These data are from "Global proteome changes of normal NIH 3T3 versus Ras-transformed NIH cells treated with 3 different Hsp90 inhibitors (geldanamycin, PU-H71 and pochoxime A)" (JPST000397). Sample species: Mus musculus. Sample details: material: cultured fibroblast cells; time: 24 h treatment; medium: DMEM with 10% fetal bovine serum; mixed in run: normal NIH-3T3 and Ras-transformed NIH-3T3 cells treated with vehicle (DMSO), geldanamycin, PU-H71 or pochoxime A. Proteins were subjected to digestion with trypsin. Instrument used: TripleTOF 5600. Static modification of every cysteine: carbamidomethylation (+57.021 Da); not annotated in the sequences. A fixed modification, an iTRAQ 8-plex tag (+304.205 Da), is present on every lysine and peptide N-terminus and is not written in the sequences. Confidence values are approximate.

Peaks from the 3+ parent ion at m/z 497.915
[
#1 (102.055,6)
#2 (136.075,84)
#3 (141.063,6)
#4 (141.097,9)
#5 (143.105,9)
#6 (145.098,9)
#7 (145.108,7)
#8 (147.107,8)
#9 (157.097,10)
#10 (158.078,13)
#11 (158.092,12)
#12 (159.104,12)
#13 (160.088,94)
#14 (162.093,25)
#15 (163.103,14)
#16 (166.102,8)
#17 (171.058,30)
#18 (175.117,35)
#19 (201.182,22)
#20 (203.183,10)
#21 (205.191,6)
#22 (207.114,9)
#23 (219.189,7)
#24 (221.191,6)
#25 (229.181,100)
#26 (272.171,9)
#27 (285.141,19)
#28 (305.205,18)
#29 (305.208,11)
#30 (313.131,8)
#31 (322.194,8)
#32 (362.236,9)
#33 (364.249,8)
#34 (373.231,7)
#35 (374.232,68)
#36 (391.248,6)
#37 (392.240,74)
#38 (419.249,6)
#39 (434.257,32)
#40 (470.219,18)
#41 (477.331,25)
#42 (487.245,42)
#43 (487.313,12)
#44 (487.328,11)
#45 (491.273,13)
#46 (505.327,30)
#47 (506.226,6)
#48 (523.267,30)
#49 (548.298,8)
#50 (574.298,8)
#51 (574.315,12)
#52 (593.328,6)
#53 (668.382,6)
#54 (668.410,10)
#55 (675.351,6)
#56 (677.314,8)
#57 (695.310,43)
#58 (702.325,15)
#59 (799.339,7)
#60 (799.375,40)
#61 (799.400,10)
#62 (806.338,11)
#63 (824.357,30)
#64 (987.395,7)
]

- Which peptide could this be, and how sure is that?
  SIYEGDNSFR (99%)

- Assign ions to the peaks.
  102.055 immonium E, 136.075 immonium Y, 158.092 y1-NH3, 175.117 y1, 364.249 a1, 392.240 b1, 477.331 a2, 487.313 b2-H2O, 505.327 b2, 523.267 y4, 668.382 b3, 695.310 y6, 806.338 y7-H2O, 824.357 y7

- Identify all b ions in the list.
  b1, b2 and b3.

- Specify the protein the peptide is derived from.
  RWD domain-containing protein 4 (Rwdd4, Q9CPR1), residues 16 to 25 (other genes whose proteins hold it: 1).

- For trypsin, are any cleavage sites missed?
  Missed cleavages: none.

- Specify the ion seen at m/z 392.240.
  The peak at m/z 392.240 is b1: the first residue (S), charge 1+.